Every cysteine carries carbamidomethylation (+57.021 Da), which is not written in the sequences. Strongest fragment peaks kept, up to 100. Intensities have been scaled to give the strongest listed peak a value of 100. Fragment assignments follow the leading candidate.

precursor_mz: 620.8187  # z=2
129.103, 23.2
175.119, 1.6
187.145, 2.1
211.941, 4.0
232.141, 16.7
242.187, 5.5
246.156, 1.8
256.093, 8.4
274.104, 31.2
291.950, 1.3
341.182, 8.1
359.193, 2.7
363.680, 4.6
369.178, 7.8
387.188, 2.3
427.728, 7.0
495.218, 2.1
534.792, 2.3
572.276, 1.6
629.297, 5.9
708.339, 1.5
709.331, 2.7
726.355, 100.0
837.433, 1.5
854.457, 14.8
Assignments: 175.119 (y1 +R), 232.141 (y2 +G), 572.276 (y5 +PQD), 629.297 (y6 +G), 726.355 (y7 +P), 363.680 (y7++), 854.457 (y8 +K), 427.728 (y8++), 534.792 (y10++ +TI), 274.104 (b3 +GDT), 387.188 (b4 +I), 708.339 (y7-H2O), 709.331 (y7-NH3), 256.093 (b3-H2O), 369.178 (b4-H2O), 359.193 (a4), 242.187 (internal IK), 495.218 (internal PGPQD)
Plausible peptides:
* GDTIKPGPQDGR | 0.99
PTMs: none
Protein: NuoE, NADH dehydrogenase I, E subunit (nuoE, Q57DU7)
Residues: 177-188
Species: Brucella abortus
Measured neutral mass: 1239.623 Da
Residues the ladder does not order: G1-D2, P8-D10

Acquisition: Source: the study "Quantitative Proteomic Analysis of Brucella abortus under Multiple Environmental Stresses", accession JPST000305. Organism: Brucella abortus. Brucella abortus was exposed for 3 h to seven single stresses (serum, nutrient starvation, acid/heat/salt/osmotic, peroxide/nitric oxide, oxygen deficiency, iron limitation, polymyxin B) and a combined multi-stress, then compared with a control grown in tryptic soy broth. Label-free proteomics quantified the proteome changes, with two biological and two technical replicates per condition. Sample conditions: strain: 104-M; material: cells. Protease for the digest: trypsin. Spectra from Q Exactive.